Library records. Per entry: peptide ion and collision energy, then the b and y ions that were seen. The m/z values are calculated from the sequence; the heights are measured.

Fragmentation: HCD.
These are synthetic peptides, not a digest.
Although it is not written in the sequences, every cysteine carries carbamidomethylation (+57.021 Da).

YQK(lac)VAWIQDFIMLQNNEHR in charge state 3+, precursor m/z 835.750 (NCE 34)
<175.1190, 475> [y1]
<292.1292, 370> [b2]
<312.1779, 373> [y2]
<441.2205, 46> [y3]
<492.2453, 591> [b3]
<555.2634, 77> [y4]
<591.3137, 124> [b4]
<662.3508, 102> [b5]
<669.3063, 348> [y5]
<797.3649, 440> [y6]
<848.4301, 136> [b6]
<910.4490, 623> [y7]
<961.5142, 63> [b7]
<1041.4894, 999> [y8]
<1154.5735, 433> [y9]
<1301.6420, 317> [y10]
<1416.6688, 324> [y11]
<1544.7274, 300> [y12]
<1657.8115, 81> [y13]

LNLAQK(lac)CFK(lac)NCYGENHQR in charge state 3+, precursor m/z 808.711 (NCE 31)
<175.1190, 271> [y1]
<220.6219, 26> [y3²⁺]
<228.1343, 999> [b2]
<277.6433, 9> [y4²⁺]
<303.1775, 186> [y2]
<341.2183, 240> [b3]
<342.1646, 15> [y5²⁺]
<370.6754, 42> [y6²⁺]
<370.7187, 4> [b6²⁺]
<412.2554, 55> [b4]
<440.2365, 84> [y3]
<450.7340, 3> [b7²⁺]
<452.2070, 29> [y7²⁺]
<532.2224, 3> [y8²⁺]
<540.3140, 22> [b5]
<554.2794, 121> [y4]
<683.3220, 50> [y5]
<740.3434, 187> [y6]
<740.4301, 4> [b6]
<762.8361, 47> [y11²⁺]
<871.4055, 27> [b13²⁺]
<903.4067, 63> [y7]
<942.9094, 13> [y13²⁺]
<1042.4573, 42> [y15²⁺]
<1061.4777, 5> [b16²⁺]
<1125.5070, 7> [b17²⁺]
<1156.0208, 66> [y17²⁺]

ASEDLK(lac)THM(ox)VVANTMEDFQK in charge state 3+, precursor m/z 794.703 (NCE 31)
<147.1128, 672> [y1]
<159.0764, 999> [b2]
<275.1714, 266> [y2]
<403.1460, 579> [b4]
<422.2398, 561> [y3]
<516.2300, 106> [b5]
<537.2667, 380> [y4]
<551.2477, 380> [b9²⁺]
<600.7819, 227> [b10²⁺]
<641.3108, 79> [y11²⁺]
<666.3093, 453> [y5]
<714.8285, 104> [y12²⁺]
<716.3461, 359> [b6]
<783.3580, 185> [y13²⁺]
<793.3799, 76> [b14²⁺]
<797.3498, 545> [y6]
<833.8818, 280> [y14²⁺]
<898.3975, 196> [y7]
<933.9399, 337> [y15²⁺]
<954.4527, 65> [b8]
<980.9350, 155> [b17²⁺]
<990.4819, 83> [y16²⁺]
<1012.4404, 605> [y8]
<1047.9954, 180> [y17²⁺]
<1054.4692, 31> [b18²⁺]
<1083.4775, 908> [y9]
<1112.5166, 181> [y18²⁺]
<1182.5459, 263> [y10]
<1200.5565, 155> [b10]
<1281.6144, 255> [y11]
<1299.6249, 20> [b11]
<1370.6620, 28> [b12]
<1565.7086, 23> [y13]
<1666.7563, 21> [y14]

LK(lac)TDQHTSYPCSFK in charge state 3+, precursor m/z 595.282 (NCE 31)
<147.1128, 999> [y1]
<294.1812, 83> [y2]
<314.2074, 362> [b2]
<319.6520, 17> [y5²⁺]
<381.2133, 92> [y3]
<398.2034, 71> [b6²⁺]
<415.2551, 45> [b3]
<448.7272, 40> [b7²⁺]
<530.2820, 93> [b4]
<541.2439, 18> [y4]
<573.7749, 184> [b9²⁺]
<658.3406, 48> [b5]
<735.8195, 3> [y12²⁺]
<745.8326, 8> [b12²⁺]
<801.3600, 16> [y6]
<896.4472, 3> [b7]
<983.4792, 5> [b8]
<1146.5426, 7> [b9]

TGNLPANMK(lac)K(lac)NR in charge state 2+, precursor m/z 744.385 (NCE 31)
<159.0764, 74> [b2]
<175.1190, 78> [y1]
<273.1194, 675> [b3]
<289.1619, 45> [y2]
<386.2034, 157> [b4]
<483.2562, 3> [b5]
<489.2780, 59> [y3]
<500.2500, 19> [b9²⁺]
<551.7873, 318> [y8²⁺]
<554.2933, 5> [b6]
<608.3293, 26> [y9²⁺]
<668.3362, 19> [b7]
<689.3940, 101> [y4]
<693.8616, 8> [y11²⁺]
<820.4346, 77> [y5]
<934.4775, 62> [y6]
<999.4928, 2> [b9]
<1005.5146, 139> [y7]
<1102.5674, 999> [y8]
<1199.6089, 4> [b10]
<1215.6514, 35> [y9]
<1329.6943, 4> [y10]

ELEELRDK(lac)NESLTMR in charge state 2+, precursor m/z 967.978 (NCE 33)
<175.1190, 999> [y1]
<243.1339, 287> [b2]
<372.1765, 155> [b3]
<407.2071, 223> [y3]
<607.3232, 431> [y5]
<717.8721, 945> [y11²⁺]
<770.4043, 167> [b6]
<782.3934, 409> [y12²⁺]
<885.4312, 376> [b7]
<903.4567, 510> [y14²⁺]
<1050.5248, 543> [y8]
<1165.5518, 434> [y9]
<1328.6328, 316> [b10]
<1528.7489, 200> [b12]

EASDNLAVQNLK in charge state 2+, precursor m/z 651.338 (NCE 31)
<147.1128, 340> [y1]
<201.0870, 221> [b2]
<260.1969, 69> [y2]
<288.1190, 41> [b3]
<374.2398, 172> [y3]
<403.1460, 54> [b4]
<502.2984, 264> [y4]
<507.7826, 7> [y9²⁺]
<601.3668, 455> [y5]
<672.4039, 999> [y6]
<701.3101, 5> [b7]
<785.4880, 141> [y7]
<800.3785, 5> [b8]
<899.5309, 190> [y8]
<1014.5579, 78> [y9]
<1042.4800, 9> [b10]
<1101.5898, 198> [y10]
<1172.6270, 4> [y11]

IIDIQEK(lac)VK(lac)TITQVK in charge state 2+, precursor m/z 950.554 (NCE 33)
<147.1128, 144> [y1]
<227.1754, 337> [b2]
<246.1812, 168> [y2]
<342.2024, 999> [b3]
<374.2398, 92> [y3]
<455.2864, 87> [b4]
<475.2875, 496> [y4]
<583.3450, 92> [b5]
<588.3715, 171> [y5]
<689.4192, 379> [y6]
<712.3876, 83> [b6]
<889.5353, 551> [y7]
<912.5037, 44> [b7]
<988.6037, 396> [y8]
<1011.5721, 41> [b8]
<1188.7198, 275> [y9]
<1317.7625, 352> [y10]
<1445.8210, 224> [y11]
<1558.9050, 42> [y12]
<1673.9320, 103> [y13]

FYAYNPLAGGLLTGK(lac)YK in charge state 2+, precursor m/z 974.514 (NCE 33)
<147.1128, 59> [y1]
<310.1761, 130> [y2]
<311.1390, 751> [b2]
<382.1761, 500> [b3]
<510.2922, 94> [y3]
<567.3137, 269> [y4]
<645.3768, 58> [y12²⁺]
<659.2824, 31> [b5]
<668.3614, 335> [y5]
<756.3351, 24> [b6]
<781.4454, 205> [y6]
<894.5295, 100> [y7]
<951.5510, 135> [y8]
<1008.5724, 593> [y9]
<1079.6095, 491> [y10]
<1192.6936, 128> [y11]
<1289.7463, 999> [y12]
<1403.7893, 157> [y13]
<1566.8527, 59> [y14]
<1637.8898, 35> [y15]